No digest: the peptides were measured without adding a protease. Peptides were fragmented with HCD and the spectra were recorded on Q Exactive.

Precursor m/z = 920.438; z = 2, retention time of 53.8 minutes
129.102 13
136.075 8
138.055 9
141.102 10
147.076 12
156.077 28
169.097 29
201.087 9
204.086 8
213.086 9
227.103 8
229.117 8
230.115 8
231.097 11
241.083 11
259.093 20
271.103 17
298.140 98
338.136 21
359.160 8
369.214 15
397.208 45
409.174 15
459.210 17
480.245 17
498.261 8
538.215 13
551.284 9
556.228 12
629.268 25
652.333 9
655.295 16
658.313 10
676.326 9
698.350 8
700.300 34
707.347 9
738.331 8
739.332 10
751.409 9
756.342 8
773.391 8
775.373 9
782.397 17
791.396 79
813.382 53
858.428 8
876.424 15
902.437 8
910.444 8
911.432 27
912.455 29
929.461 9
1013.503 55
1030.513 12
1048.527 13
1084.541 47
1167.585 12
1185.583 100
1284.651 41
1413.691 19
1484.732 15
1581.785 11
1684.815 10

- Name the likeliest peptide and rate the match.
  EEPAEVTATVLASRDDH
Reliability: very high, 99%

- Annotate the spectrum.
    156.077 y1+
  271.103 y2+
  629.268 y5+
  700.300 y6+
  813.382 y7+
  912.455 y8+
  1013.503 y9+
  1084.541 y10+
  1185.583 y11+
  1284.651 y12+
  1413.691 y13+
  707.347 y13++
  1484.732 y14+
  1581.785 y15+
  791.396 y15++
  259.093 b2+
  556.228 b5+
  655.295 b6+
  756.342 b7+
  1684.815 b16+
  1167.585 y11-H2O+
  698.350 y13-H2O++
  782.397 y15-H2O++
  241.083 b2-H2O+
  338.136 b3-H2O+
  409.174 b4-H2O+
  538.215 b5-H2O+
  738.331 b7-H2O+
  231.097 a2+
  911.432 precursor-H2O++
  141.102 int PA-CO
  169.097 int PA
  201.087 int AE
  227.103 int EP
  229.117 int EV
  298.140 int EPA
  397.208 int PAEV

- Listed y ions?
  y1, y2, y5, y6, y7, y8, y9, y10, y11, y12, y13, y14 and y15.

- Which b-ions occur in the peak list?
  b2, b5, b6, b7 and b16.

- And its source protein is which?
  Intercellular adhesion molecule 3 (ICAM3, P32942), residues 168 to 184.

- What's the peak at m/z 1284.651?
  The annotation at m/z 1284.651 is y12+, which stands for the last 12 residues (VTATVLASRDDH), charge 1+.